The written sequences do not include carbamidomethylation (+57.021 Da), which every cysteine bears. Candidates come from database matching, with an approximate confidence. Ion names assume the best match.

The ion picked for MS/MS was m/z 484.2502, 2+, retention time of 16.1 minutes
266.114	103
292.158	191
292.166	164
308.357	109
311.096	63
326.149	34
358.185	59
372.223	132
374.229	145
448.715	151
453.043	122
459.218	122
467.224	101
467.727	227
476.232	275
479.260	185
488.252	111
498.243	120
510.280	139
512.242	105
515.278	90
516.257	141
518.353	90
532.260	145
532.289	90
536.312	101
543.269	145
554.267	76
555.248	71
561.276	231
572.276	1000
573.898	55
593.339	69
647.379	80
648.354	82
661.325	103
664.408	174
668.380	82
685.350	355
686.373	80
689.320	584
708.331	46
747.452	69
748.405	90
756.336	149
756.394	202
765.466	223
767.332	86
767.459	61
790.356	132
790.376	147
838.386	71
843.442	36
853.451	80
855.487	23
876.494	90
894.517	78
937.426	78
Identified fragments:
m/z 572.276: y5
m/z 685.350: y6
m/z 756.394: y7
m/z 853.451: y8
m/z 554.267: y5-18
m/z 555.248: y5-17
m/z 266.114: b3-17
Best hit: NPALPDGQR
How sure: confident
Mods: none
Molecular formula: C40H66N14O14
Precursor mass error: -2.5 ppm
Share of listed intensity explained: 23%
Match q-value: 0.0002
Measured neutral mass: 966.486 Da
Stretches of unproven order: P5-R9

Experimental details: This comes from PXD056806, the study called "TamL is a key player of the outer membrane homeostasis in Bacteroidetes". Organism: Flavobacterium johnsoniae. Conditions of this sample: medium: CYE medium. Protease for the digest: trypsin. For these measurements the instrument was timsTOF Pro.